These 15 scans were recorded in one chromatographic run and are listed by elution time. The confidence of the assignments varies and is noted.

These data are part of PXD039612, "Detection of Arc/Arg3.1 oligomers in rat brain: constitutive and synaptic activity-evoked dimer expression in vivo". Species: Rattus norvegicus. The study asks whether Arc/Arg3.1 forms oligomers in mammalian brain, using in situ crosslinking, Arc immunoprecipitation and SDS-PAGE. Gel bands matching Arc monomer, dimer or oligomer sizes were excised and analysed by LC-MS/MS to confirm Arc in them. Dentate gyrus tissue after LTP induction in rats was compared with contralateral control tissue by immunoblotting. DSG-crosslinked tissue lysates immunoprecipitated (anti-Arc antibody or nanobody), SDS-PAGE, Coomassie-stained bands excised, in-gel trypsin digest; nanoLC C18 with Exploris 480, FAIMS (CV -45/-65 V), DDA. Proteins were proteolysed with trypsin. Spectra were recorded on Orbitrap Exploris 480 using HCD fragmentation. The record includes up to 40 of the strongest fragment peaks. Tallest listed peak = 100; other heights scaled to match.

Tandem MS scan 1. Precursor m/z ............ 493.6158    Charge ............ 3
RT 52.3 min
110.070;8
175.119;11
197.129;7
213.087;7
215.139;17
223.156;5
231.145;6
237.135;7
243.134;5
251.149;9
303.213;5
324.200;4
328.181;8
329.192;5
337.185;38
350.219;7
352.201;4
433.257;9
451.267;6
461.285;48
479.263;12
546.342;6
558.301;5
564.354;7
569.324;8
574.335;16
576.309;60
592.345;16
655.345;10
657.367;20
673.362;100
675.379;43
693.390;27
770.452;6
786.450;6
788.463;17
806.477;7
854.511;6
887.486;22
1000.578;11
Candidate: EIVHLTLPDGTKR
How sure: very strong, 99%
Modifications: none; Share of listed intensity explained: 90%
Labelled peaks:
- y1, 175.119
- y2, 303.213
- y4, 461.285
- y4^2+, 231.145
- y5, 576.309
- y6, 673.362
- y6^2+, 337.185
- y7, 786.450
- y8, 887.486
- y9, 1000.578
- y10^2+, 569.324
- b2, 243.134
- b4, 479.263
- b5, 592.345
- b6, 693.390
- b7, 806.477
- y5-H2O, 558.301
- y6-H2O, 655.345
- y6-H2O^2+, 328.181
- b5-H2O, 574.335
- b6-H2O, 675.379
- b7-H2O, 788.463
- a2, 215.139
- a4, 451.267
- a5, 564.354
- int PD, 213.087
- int HL-CO, 223.156
- int VH, 237.135
- int HL, 251.149
- int IVH, 350.219
- int HLT, 352.201
- Imm-H, 110.070

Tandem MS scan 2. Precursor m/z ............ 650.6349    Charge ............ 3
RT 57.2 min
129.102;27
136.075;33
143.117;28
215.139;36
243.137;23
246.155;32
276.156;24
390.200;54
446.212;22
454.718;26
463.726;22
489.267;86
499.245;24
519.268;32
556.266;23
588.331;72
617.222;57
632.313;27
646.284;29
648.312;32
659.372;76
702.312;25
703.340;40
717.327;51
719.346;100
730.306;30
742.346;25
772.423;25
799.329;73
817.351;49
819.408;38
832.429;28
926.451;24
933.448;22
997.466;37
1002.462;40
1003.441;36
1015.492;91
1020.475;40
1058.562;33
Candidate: unknown

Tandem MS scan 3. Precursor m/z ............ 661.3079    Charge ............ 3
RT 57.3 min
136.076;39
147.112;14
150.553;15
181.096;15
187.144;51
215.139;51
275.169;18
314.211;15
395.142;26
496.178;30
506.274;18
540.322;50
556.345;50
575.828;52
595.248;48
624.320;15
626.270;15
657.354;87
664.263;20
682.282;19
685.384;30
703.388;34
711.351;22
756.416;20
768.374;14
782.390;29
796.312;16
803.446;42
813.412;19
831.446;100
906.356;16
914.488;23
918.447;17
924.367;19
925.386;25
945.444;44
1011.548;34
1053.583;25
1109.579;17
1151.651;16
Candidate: (+57.02)-DHADVSNQLYAC(+57.02)YAIGK
How sure: very weak, 30%
Next best: DH(+57.02)ADVSNQLYAC(+57.02)YAIGK (very weak, 20%); D(+57.02)HADVSNQLYAC(+57.02)YAIGK (very weak, 10%); DHAD(+57.02)VSNQLYAC(+57.02)YAIGK (very weak, 10%); other (very weak, 30%)
Labelled peaks for the leading candidate:
- y1, 147.112
- y6, 711.351
- y7, 782.390
- y8, 945.444
- b4, 496.178
- b5, 595.248
- b6, 682.282
- b7, 796.312
- b8, 924.367
- b6-H2O, 664.263
- b8-H2O, 906.356
- Imm-Y, 136.076

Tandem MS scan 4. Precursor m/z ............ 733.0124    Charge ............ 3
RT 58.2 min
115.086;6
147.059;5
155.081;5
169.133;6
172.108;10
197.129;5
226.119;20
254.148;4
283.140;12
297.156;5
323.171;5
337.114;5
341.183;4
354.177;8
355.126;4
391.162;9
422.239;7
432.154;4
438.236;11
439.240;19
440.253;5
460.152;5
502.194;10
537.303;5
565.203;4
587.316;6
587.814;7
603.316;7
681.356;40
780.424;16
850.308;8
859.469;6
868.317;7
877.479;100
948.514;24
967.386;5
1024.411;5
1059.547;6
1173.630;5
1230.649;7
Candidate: E(+14.02)SSC(+57.02)FQDVGPQAPVGSVYQK
How sure: very weak, 35%
Next best: ESSC(+57.02)FQD(+14.02)VGPQAPVGSVYQK (very weak, 5%); other (weak, 60%)
Labelled peaks for the leading candidate:
- y3, 438.236
- y4, 537.303
- y6, 681.356
- y6^2+, 341.183
- y7, 780.424
- y8, 877.479
- y8^2+, 439.240
- y9, 948.514
- y11, 1173.630
- y11^2+, 587.316
- y12, 1230.649
- b7, 868.317
- b8, 967.386
- b9, 1024.411
- y8-H2O, 859.469
- y10-NH3, 1059.547
- b4-H2O, 460.152
- b7-H2O, 850.308
- int GP, 155.081
- int PV-CO, 169.133
- int PV, 197.129
- int PQ, 226.119
- int VGP, 254.148
- int GPQ, 283.140
- int PQA, 297.156
- int GPQA, 354.177
- int FQD, 391.162
- int PVGSV, 440.253
- int PVGSVY, 603.316
- y11^2+ isotope, 587.814

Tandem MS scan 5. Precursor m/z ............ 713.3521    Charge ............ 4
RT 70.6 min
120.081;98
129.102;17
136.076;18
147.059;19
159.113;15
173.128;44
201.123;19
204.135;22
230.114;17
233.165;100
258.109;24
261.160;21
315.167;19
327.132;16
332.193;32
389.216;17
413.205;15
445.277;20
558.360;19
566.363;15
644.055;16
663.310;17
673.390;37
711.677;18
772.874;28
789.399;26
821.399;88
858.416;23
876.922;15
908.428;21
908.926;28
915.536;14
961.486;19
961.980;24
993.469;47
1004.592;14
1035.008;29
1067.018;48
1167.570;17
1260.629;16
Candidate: FIQESIFGLC(+71.04)PHM(+15.99)TEDNKDLIQGK
How sure: moderate, 75%
Next best: other (very weak, 25%)
Labelled peaks:
- y2, 204.135
- y3, 332.193
- y4, 445.277
- y5, 558.360
- y6, 673.390
- y8, 915.536
- y11, 1260.629
- y13^2+, 772.874
- y14^2+, 821.399
- y15^2+, 908.428
- y17^2+, 993.469
- y18^2+, 1067.018
- y18^3+, 711.677
- b2, 261.160
- b3, 389.216
- y1-H2O, 129.102
- y3-NH3, 315.167
- y14-CH4SO^2+, 789.399
- y18-CH4SO^2+, 1035.008
- a2, 233.165
- int SI-CO, 173.128
- int SI, 201.123
- int QE-CO, 230.114
- int QE, 258.109
- Imm-F, 120.081
- y15^2+ isotope, 908.926

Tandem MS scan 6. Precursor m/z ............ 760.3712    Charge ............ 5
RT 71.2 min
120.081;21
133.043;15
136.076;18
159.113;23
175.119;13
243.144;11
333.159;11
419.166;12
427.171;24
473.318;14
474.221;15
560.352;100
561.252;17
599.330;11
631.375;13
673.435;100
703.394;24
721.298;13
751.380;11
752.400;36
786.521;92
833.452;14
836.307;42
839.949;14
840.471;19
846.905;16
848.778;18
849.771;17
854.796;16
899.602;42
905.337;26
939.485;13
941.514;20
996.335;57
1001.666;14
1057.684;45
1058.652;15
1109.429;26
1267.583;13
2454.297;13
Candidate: KESESC(+57.02)DC(+57.02)LQGFQLTHSLGGGTGSGM(+15.99)GTLLISK(+57.02)IR
How sure: weak, 40%
Next best: other (weak, 60%)
Labelled peaks:
- y1, 175.119
- y3, 473.318
- y4, 560.352
- y5, 673.435
- y6, 786.521
- y7, 899.602
- y9, 1057.684
- y11^2+, 631.375
- y13^2+, 703.394
- b4, 474.221
- b5, 561.252
- b7, 836.307
- b8, 996.335
- b9, 1109.429
- b12^2+, 721.298
- Imm-F, 120.081
- Imm-C(cam), 133.043

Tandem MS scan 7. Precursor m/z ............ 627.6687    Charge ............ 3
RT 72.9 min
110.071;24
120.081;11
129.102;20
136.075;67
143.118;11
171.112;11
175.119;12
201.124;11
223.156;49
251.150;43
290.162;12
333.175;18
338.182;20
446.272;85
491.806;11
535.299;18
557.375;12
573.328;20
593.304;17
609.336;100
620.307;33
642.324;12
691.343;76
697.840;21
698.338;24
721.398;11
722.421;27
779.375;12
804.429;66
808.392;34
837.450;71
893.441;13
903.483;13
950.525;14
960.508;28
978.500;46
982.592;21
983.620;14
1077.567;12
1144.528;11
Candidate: VNHALSEGLGVIAC(+71.04)IGEK
How sure: weak, 40%
Next best: other (weak, 60%)
Labelled peaks:
- y3, 333.175
- y5, 620.307
- y6, 691.343
- y7, 804.429
- y8, 903.483
- y9, 960.508
- b5, 535.299
- b8, 808.392
- b10, 978.500
- b11, 1077.567
- y1-H2O, 129.102
- y14-H2O^2+, 721.398
- Imm-H, 110.071

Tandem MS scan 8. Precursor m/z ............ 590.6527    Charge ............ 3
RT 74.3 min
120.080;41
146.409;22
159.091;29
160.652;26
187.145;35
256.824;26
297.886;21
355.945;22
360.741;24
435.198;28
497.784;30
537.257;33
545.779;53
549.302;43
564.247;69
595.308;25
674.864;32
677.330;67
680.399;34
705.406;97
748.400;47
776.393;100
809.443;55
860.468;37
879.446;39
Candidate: RYDEIVK(+57.02)EVSAYIK
How sure: moderate, 75%
Next best: other (very weak, 25%)
Labelled peaks:
- y6, 680.399
- y7, 809.443
- y8^2+, 497.784
- b3, 435.198
- b4, 564.247
- b5, 677.330
- b6, 776.393
- b8^2+, 545.779
- b9^2+, 595.308
- a6, 748.400

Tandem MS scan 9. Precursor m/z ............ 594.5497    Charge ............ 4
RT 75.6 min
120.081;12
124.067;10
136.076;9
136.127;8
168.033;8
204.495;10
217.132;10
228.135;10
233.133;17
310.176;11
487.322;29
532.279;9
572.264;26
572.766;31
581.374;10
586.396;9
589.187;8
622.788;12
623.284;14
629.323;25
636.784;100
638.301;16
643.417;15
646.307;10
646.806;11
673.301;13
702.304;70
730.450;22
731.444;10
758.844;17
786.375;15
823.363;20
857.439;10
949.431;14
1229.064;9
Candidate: TREGNDLYH(+57.02)EMIESGVINLK
How sure: moderate, 70%
Next best: other (very weak, 30%)
Labelled peaks:
- y4, 487.322
- y5, 586.396
- y6, 643.417
- y7, 730.450
- b6, 673.301
- b7, 786.375
- b8, 949.431
- b9^2+, 572.264
- b10^2+, 636.784
- b11^2+, 702.304
- b12^2+, 758.844
- b13^2+, 823.363
- int IN, 228.135
- Imm-Y, 136.076
- b9^2+ isotope, 572.766

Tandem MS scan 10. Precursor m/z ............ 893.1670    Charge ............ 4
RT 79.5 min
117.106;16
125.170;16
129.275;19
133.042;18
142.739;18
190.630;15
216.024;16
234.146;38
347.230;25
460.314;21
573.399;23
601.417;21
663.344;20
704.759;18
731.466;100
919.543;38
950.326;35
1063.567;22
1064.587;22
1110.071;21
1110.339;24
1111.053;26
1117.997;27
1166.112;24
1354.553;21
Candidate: KEC(+57.02)ENC(+57.02)D(+14.02)C(+57.02)LQGFQLTHSLGGGTGSGMGTLLISK
How sure: very weak, 10%
Next best: K(+14.02)EC(+57.02)ENC(+57.02)DC(+57.02)LQGFQLTHSLGGGTGSGMGTLLISK (very weak, 10%); KEC(+57.02)E(+14.02)NC(+57.02)DC(+57.02)LQGFQLTHSLGGGTGSGMGTLLISK (very weak, 10%); KE(+14.02)C(+57.02)ENC(+57.02)DC(+57.02)LQGFQLTHSLGGGTGSGMGTLLISK (very weak, 10%); other (weak, 60%)
Labelled peaks for the leading candidate:
- y2, 234.146
- y3, 347.230
- y4, 460.314
- y5, 573.399
- y7, 731.466
- y9, 919.543
- y11, 1063.567
- y23^2+, 1110.071
- b7, 950.326
- b11^2+, 704.759
- b18^2+, 1117.997
- b25^2+, 1354.553
- Imm-C(cam), 133.042

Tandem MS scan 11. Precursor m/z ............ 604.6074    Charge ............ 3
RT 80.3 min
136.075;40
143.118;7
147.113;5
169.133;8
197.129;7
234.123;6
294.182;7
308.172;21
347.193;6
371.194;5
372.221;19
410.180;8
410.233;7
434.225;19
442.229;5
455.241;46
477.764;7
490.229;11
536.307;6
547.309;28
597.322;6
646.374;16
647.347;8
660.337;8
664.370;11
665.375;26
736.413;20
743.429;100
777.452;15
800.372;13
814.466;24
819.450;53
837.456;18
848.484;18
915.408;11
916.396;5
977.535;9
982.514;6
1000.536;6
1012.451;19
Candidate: C(+57.02)E(+14.02)ASAVPAPDFEWYR
How sure: very weak, 35%
Next best: other (moderate, 65%)
Labelled peaks:
- y6, 915.408
- b8, 800.372
- b10, 1012.451
- Imm-Y, 136.075

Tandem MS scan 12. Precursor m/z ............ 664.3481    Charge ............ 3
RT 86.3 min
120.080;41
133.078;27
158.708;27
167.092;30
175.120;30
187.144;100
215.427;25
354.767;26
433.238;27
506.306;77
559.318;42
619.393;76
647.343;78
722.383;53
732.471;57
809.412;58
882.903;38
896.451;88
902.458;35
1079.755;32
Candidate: (+57.02)-HVLVILTDM(+15.99)SSYAEALR
How sure: weak, 45%
Next best: H(+57.02)VLVILTDM(+15.99)SSYAEALR (very weak, 25%); other (very weak, 30%)
Labelled peaks for the leading candidate:
- y1, 175.120
- y5, 559.318
- y6, 722.383
- y7, 809.412
- y8, 896.451
- b4, 506.306
- b5, 619.393
- b6, 732.471
- a1, 167.092

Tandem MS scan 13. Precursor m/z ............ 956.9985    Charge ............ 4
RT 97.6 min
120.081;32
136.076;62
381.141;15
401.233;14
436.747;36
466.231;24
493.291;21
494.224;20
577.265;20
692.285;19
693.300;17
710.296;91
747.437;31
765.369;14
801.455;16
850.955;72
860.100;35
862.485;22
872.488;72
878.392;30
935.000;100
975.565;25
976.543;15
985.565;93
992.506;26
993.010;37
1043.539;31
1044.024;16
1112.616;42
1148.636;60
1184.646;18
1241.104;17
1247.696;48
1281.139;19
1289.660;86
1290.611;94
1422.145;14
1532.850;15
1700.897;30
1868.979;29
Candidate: KGSITSVQAIYVPADDLT(-18.01)DPAPATTFAHLDATTVLSR
How sure: very weak, 15%
Next best: KGSITSVQAIYVPAD(-18.01)DLTDPAPATTFAHLDATTVLSR (very weak, 10%); KGSITSVQAIYVPADD(-18.01)LTDPAPATTFAHLDATTVLSR (very weak, 10%); other (moderate, 65%)
Labelled peaks for the leading candidate:
- y7, 747.437
- y9, 975.565
- y10, 1112.616
- y16, 1700.897
- y16^2+, 850.955
- y18, 1868.979
- y18^2+, 935.000
- y19^2+, 992.506
- y24^2+, 1241.104
- y25^2+, 1289.660
- y25^3+, 860.100
- b8, 801.455
- b8^2+, 401.233
- b9, 872.488
- b9^2+, 436.747
- b10, 985.565
- b10^2+, 493.291
- b11, 1148.636
- b12, 1247.696
- y25-NH3^2+, 1281.139
- Imm-F, 120.081
- Imm-Y, 136.076
- y19^2+ isotope, 993.010

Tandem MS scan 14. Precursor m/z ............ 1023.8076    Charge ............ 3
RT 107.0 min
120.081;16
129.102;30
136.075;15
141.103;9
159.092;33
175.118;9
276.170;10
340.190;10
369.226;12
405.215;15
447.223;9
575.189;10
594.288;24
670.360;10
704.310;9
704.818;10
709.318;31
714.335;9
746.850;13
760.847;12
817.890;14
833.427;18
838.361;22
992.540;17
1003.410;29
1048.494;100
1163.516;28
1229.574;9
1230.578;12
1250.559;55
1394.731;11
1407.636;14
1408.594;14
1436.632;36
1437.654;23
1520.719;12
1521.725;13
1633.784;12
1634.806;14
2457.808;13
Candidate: unassigned

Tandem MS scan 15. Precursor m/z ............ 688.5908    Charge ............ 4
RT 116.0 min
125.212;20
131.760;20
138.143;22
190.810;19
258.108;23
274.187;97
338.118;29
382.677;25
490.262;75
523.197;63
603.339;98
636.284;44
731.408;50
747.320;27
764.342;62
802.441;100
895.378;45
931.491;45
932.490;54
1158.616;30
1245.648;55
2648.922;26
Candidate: YC(+71.04)GQLQMIQEQISNLEAQITDVR
How sure: moderate, 75%
Next best: other (very weak, 25%)
Labelled peaks:
- y2, 274.187
- y4, 490.262
- y5, 603.339
- y6, 731.408
- y7, 802.441
- y8, 931.491
- y10, 1158.616
- y11, 1245.648
- b2, 338.118
- b4, 523.197
- b5, 636.284
- b6, 764.342
- b7, 895.378
- b6-NH3, 747.320
- int QE, 258.108